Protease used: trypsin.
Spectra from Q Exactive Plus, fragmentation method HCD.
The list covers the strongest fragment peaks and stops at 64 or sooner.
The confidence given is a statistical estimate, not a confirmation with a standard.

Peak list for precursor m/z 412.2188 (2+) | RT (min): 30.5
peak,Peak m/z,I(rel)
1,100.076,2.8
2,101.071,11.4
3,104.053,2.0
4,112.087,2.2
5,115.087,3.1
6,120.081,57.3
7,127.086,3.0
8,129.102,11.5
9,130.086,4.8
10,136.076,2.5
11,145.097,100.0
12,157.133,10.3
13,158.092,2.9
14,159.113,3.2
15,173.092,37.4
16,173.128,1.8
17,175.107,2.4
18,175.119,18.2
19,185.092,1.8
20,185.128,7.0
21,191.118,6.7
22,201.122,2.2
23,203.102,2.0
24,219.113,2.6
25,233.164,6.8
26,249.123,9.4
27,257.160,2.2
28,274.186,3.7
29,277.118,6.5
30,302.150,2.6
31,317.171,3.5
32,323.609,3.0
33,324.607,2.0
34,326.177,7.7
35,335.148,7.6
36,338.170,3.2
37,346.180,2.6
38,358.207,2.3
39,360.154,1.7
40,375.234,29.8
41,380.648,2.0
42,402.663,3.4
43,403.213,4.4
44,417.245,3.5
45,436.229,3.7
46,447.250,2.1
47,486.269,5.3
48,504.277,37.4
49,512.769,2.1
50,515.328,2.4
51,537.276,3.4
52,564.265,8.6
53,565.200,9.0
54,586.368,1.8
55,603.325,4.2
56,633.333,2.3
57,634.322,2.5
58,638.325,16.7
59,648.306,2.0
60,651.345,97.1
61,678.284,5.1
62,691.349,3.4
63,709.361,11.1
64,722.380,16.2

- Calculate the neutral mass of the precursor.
  A neutral mass of 822.423 Da follows from (m/z − 1.00728) × 2.

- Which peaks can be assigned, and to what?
  175.12: y1 +R, 274.19: y2 +V, 375.23: y3 +T, 504.28: y4 +E, 651.35: y5 +F, 326.18: y5(2+), 722.38: y6 +A, 173.09: b2 +TA, 158.09: y1-NH3, 257.16: y2-NH3, 358.21: y3-NH3, 486.27: y4-H2O, 633.33: y5-H2O, 634.32: y5-NH3, 317.17: y5-H2O(2+), 302.15: b3-H2O, 145.10: a2, 403.21: parent-H2O(2+), 173.13: internal TV-CO, 191.12: internal AF-CO, 201.12: internal TV, 219.11: internal AF, 249.12: internal FE-CO, 277.12: internal FE, 112.09: imm(R-NH3), 120.08: imm(F)

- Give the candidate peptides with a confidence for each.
  TAFETVR
Conf.: 99%
Alternatives: none close

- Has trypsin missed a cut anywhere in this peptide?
  Zero.